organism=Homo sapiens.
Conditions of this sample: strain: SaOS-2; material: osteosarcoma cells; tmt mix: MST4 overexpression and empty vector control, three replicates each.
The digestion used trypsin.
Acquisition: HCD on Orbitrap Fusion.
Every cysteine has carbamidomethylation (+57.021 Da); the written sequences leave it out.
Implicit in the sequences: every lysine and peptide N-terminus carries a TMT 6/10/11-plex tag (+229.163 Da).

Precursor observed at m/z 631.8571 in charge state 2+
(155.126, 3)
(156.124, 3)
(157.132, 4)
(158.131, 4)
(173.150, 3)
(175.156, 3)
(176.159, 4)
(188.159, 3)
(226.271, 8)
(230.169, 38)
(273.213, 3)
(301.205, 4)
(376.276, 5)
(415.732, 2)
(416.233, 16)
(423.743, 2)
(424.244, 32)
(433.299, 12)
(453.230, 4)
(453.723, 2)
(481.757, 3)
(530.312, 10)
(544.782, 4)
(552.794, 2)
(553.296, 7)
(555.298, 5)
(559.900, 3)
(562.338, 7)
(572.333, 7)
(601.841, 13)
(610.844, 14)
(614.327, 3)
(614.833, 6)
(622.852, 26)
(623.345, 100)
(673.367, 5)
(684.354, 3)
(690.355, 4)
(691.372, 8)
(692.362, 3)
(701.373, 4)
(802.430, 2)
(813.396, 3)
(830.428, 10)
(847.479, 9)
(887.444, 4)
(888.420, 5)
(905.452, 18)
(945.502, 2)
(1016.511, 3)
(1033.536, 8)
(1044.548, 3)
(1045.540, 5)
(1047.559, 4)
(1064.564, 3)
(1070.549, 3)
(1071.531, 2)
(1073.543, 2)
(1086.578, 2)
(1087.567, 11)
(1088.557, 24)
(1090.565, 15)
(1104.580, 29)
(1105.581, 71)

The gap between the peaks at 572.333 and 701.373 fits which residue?
For a gap of 129.040, the match is glutamate (E), with residue mass 129.043.

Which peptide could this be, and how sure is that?
ADREEGK, near certain

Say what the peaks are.
230.169 is whole tag, 273.213 is a_1, 301.205 is b_1, 376.276 is y_1, 415.732 is y_5-NH3++, 416.233 is b_2, 424.244 is y_5++, 433.299 is y_2, 481.757 is y_6++, 555.298 is b_3-NH3, 562.338 is y_3, 572.333 is b_3, 622.852 is precursor-H2O++, 623.345 is precursor-NH3++, 673.367 is y_4-H2O, 684.354 is b_4-NH3, 691.372 is y_4, 701.373 is b_4, 813.396 is b_5-NH3, 830.428 is b_5, 847.479 is y_5, 887.444 is b_6

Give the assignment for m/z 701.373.
The ion b_4 accounts for m/z 701.373: the first 4 residues (ADRE), charge 1+.

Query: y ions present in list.
y1, y2, y3, y4, y5 and y6.